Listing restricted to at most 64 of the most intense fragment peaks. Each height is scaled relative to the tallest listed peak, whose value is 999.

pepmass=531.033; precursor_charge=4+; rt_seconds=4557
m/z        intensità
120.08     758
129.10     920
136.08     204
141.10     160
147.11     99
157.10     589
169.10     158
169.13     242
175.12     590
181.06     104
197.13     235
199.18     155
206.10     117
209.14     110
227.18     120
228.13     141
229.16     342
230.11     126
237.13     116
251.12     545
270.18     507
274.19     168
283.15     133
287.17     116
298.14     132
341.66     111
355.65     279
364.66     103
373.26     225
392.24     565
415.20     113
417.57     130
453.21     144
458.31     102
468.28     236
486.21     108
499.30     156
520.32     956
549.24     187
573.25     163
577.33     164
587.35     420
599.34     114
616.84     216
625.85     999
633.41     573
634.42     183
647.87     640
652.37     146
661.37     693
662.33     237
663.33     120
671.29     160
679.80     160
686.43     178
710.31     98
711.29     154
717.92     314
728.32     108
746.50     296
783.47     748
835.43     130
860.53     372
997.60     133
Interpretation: QNNSFHVPAEHNLIFVVR (prob. 99%)
Mods: none; Calculated mass: 2120.0916 Da; Cleavages seen: 11 of 17; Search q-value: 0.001; Neutral mass: 2120.103 Da
Peak identities: 120.08 immonium F, 175.12 y1, 274.19 y2, 298.14 internal-PAE, 355.65 b6-H2O++, 364.66 b6++, 373.26 y3, 486.21 internal-NSFH, 499.30 y8++, 520.32 y4, 549.24 internal-PAEHN, 573.25 b5-H2O, 599.34 y10++, 633.41 y5, 647.87 y11++, 679.80 b12-NH3++, 710.31 b6-H2O, 711.29 b6-NH3, 728.32 b6, 746.50 y6, 860.53 y7, 997.60 y8

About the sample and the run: Source species: Sporothrix sp. Proteins were cut into peptides with trypsin. These are HCD spectra acquired on Orbitrap Exploris 480.